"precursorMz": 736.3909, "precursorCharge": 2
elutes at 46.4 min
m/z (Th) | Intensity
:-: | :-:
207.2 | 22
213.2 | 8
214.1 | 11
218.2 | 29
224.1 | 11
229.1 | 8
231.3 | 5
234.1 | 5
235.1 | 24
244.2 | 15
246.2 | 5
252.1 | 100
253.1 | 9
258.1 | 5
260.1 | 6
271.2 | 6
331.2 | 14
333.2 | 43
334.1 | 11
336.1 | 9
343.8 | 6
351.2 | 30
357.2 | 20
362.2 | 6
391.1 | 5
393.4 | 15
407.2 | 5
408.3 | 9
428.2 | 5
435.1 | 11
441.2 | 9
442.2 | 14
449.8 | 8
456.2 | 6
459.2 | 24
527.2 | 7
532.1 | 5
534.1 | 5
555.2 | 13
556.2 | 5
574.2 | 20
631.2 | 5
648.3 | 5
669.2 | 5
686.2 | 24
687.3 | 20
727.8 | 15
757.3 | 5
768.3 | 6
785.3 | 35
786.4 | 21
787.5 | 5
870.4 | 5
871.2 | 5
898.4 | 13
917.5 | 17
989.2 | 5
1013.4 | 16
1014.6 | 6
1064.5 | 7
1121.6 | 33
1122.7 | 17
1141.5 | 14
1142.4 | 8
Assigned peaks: 218.2 [y2], 331.2 [y3], 459.2 [y4], 574.2 [y5], 786.4 [y7], 917.5 [y8], 1064.5 [y9], 1121.6 [y10], 252.1 [b2], 351.2 [b3], 408.3 [b4], 555.2 [b5], 686.2 [b6], 785.3 [b7], 898.4 [b8], 449.8 [b8^2], 1013.4 [b9], 1141.5 [b10], 441.2 [y4-H2O], 442.2 [y4-NH3], 234.1 [b2-H2O], 235.1 [b2-NH3], 333.2 [b3-H2O], 391.1 [b4-NH3], 669.2 [b6-NH3], 768.3 [b7-NH3], 224.1 [a2], 527.2 [a5], 757.3 [a7], 870.4 [a8], 787.5 [y7+i], 1122.7 [y10+i], 1142.4 [b10+i]
Proposed sequence: HNVGFMVIDQLAK
How sure: 99%
Molecular formula: C66H106N18O18S
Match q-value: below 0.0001
From protein: Peptidyl-tRNA hydrolase (pth, P37470)
Species: Bacillus subtilis
Measured neutral mass: 1470.767 Da
Residues whose order the peaks leave open: H1-N2, A12-K13

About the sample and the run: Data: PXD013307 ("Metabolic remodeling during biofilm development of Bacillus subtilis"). Biological source: Bacillus subtilis subsp. subtilis NCIB 3610 = ATCC 6051 = DSM 10. Sample conditions: strain: NCIB 3610; material: pellicle biofilm cells; time: 32 h. For digestion, trypsin was used. The data were collected using HCD fragmentation. MS2 resolution: low (0.5 m/z tolerance).